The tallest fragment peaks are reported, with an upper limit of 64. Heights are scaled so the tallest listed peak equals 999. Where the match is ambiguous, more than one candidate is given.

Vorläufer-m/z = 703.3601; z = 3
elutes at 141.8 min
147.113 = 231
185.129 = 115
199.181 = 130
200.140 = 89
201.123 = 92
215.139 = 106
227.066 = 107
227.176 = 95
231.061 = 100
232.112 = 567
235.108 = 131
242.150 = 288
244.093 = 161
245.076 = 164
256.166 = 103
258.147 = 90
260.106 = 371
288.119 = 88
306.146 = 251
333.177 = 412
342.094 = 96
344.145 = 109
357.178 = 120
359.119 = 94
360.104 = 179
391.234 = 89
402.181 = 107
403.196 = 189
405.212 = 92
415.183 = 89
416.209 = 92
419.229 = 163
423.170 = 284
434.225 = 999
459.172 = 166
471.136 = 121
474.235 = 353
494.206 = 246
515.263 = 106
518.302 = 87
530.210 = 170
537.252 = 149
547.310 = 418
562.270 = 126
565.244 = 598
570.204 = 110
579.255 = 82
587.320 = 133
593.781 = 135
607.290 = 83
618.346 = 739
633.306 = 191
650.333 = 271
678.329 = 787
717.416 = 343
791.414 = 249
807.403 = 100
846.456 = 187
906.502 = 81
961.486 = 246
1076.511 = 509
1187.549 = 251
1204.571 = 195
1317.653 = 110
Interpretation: C(+57.02)VYAALILQDDEVAITGEK (99%)
Chemical formula: C92H150N22O32S; Calculated monoisotopic mass: 2107.0507 Da; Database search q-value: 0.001; Protein: Large ribosomal subunit protein P1 (rplp-1, P91913); Observed mass: 2107.058 Da
Matched peaks:
- y1, 147.113
- y3, 333.177
- y4, 434.225
- y5, 547.310
- y6, 618.346
- y7, 717.416
- y8, 846.456
- y9, 961.486
- y10, 1076.511
- y11, 1204.571
- y12, 1317.653
- b2, 260.106
- b3, 423.170
- b4, 494.206
- b5, 565.244
- b6, 678.329
- b7, 791.414
- y2-H2O, 258.147
- y11-NH3, 1187.549
- y11-H2O^2, 593.781
- a2, 232.112
- a5, 537.252
- a6, 650.333
- internal AL, 185.129
- internal LI-CO, 199.181
- internal IT, 215.139
- internal DE-H2O, 227.066
- internal LI, 227.176
- internal DD, 231.061
- internal YA, 235.108
- internal LQ, 242.150
- internal QD, 244.093
- internal DE, 245.076
- internal AAL, 256.166
- internal TGE, 288.119
- internal YAA, 306.146
- internal DDE-H2O, 342.094
- internal DEV, 344.145
- internal LQD, 357.178
- internal QDD, 359.119
- internal DDE, 360.104
- internal VYAA, 405.212
- internal DEVA, 415.183
- internal YAAL, 419.229
- internal DDEV, 459.172

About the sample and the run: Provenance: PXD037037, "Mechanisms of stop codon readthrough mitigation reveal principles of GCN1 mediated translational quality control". The study's record names Caenorhabditis elegans and Homo sapiens. Digested with trypsin. MS instrument: Q Exactive HF | fragmentation: HCD.